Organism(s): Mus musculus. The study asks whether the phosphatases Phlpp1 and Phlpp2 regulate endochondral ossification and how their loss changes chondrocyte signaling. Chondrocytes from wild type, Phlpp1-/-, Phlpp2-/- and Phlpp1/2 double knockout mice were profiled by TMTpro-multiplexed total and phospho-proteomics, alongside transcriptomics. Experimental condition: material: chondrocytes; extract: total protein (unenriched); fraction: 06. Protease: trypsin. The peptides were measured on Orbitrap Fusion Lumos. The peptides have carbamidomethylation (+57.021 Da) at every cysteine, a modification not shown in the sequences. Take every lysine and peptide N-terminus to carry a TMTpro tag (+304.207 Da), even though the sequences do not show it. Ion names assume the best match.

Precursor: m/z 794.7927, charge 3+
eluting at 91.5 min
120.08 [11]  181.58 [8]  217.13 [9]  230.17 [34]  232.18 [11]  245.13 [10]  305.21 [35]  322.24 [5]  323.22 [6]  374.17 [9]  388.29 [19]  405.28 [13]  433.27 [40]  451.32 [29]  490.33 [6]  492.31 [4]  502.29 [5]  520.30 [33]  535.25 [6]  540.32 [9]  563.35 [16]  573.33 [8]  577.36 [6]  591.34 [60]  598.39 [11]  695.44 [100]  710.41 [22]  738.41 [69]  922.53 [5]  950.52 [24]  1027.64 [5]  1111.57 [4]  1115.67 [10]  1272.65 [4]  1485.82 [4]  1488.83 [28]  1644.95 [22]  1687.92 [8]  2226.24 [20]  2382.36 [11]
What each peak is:
* 451.32 = y1 +K
* 598.39 = y2 +F
* 695.44 = y3 +P
* 1644.95 = y9
* 433.27 = b1 +Q
* 520.30 = b2 +S
* 591.34 = b3 +A
* 738.41 = b4 +F
* 1111.57 = b7 +PFE
* 1687.92 = b10 +SGK
* 502.29 = b2-H2O
* 573.33 = b3-H2O
* 405.28 = a1
* 492.31 = a2
* 563.35 = a3
* 710.41 = a4
* 2382.36 = precursor
* 217.13 = int FP-CO
* 245.13 = int FP
* 374.17 = int PFE
* 490.33 = int GK
* 577.36 = int SGK
* 950.52 = int PFESGK
* 120.08 = imm F
* 305.21 = tag ion
Rank 1: QSAFPFESGKPFK (prob. 99%)
Monoisotopic mass: 2381.3565 Da; Precursor error: -0.1 ppm; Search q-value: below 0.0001; Protein's organism: Mus musculus; Measured neutral mass: 2381.356 Da